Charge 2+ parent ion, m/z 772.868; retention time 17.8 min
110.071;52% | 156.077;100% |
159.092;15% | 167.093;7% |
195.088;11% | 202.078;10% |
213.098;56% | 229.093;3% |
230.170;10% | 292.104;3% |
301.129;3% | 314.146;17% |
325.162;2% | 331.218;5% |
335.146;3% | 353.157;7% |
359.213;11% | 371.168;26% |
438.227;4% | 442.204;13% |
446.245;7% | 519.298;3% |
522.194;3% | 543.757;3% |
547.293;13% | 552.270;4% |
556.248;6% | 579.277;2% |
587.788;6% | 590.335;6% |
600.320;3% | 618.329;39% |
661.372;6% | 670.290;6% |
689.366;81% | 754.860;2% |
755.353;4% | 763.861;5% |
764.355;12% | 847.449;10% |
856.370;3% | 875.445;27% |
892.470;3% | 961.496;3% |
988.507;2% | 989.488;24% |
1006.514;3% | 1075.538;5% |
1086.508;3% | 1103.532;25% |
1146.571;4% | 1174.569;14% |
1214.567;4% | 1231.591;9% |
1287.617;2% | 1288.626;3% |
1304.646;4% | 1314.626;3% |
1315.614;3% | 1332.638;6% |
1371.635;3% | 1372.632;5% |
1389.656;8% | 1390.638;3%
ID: [TMT6plex]-ESTAAWNNAGTGH - 0.99
PTMs: a TMT 6/10/11-plex tag on the N-terminus; Molecular formula: C62[13C]4H98N19[15N]O23; Calculated monoisotopic mass: 1543.7218 Da; Intensity explained: 90%; Backbone bonds with an ion: 12 of 12; Observed mass: 1543.721 Da; Cleavage: one end was not made by the enzyme; Order taken from the database: none
Peaks accounted for:
ion	m/z
imm H	110.071
y1	156.077
imm W	159.092
y2-H2O	195.088
y2	213.098
int(NN)	229.093
tag ion	230.170
int(WN)	301.129
y3	314.146
a1	331.218
y4-H2O	353.157
b1	359.213
y4	371.168
y5	442.204
b2	446.245
a3	519.298
b3	547.293
y6	556.248
a4	590.335
b4-H2O	600.320
b4	618.329
a5	661.372
y7	670.290
b5	689.366
precursor-H2O^2	763.861
precursor-NH3^2	764.355
a6	847.449
y8	856.370
b6	875.445
a7	961.496
b7	989.488
a8	1075.538
b8-NH3	1086.508
b8	1103.532
a9	1146.571
b9	1174.569
b10-NH3	1214.567
b10	1231.591
a11	1304.646
b11-H2O	1314.626
b11-NH3	1315.614
b11	1332.638
b12-NH3	1372.632
b12	1389.656

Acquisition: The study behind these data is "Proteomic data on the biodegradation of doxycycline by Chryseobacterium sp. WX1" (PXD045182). This sample is of Chryseobacterium sp. P567 origin. Sample details: strain: WX1; material: cells; time: 24 h; medium: doxycycline degradation medium. Enzyme: trypsin. The spectra come from Orbitrap Exploris 480, and fragmentation was by HCD.